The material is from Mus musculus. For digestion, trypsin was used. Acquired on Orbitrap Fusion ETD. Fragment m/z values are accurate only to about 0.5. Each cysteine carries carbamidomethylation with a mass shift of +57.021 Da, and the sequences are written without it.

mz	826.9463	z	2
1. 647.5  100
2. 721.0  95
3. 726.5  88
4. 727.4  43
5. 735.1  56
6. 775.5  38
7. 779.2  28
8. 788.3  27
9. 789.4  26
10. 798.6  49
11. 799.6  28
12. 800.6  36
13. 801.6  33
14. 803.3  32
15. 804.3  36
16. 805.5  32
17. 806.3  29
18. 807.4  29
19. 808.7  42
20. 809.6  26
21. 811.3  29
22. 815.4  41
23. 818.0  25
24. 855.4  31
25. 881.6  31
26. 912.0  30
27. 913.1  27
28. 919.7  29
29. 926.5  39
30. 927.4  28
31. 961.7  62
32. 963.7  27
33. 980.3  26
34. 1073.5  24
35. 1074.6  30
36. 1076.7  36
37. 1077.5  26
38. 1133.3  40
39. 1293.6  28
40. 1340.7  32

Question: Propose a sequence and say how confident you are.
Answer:
- ALQGPLFAYIQEFR 99%

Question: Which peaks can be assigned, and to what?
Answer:
y12²⁺: 735.1
b8: 798.6
b8 isotope: 799.6
p-H2O²⁺: 818.0
y6: 855.4
y7: 926.5
y7 isotope: 927.4
b9: 961.7
y8: 1073.5
b10: 1074.6
y11: 1340.7

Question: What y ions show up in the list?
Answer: y6, y7, y8, y11 and y12.

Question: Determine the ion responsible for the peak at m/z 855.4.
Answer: You are looking at y6 at m/z 855.4, which corresponds to the last 6 residues (YIQEFR), charge 1+.

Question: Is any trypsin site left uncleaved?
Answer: No site was missed.

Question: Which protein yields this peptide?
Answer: Arrestin domain-containing protein 3 (Arrdc3, Q7TPQ9), residues 374 to 387.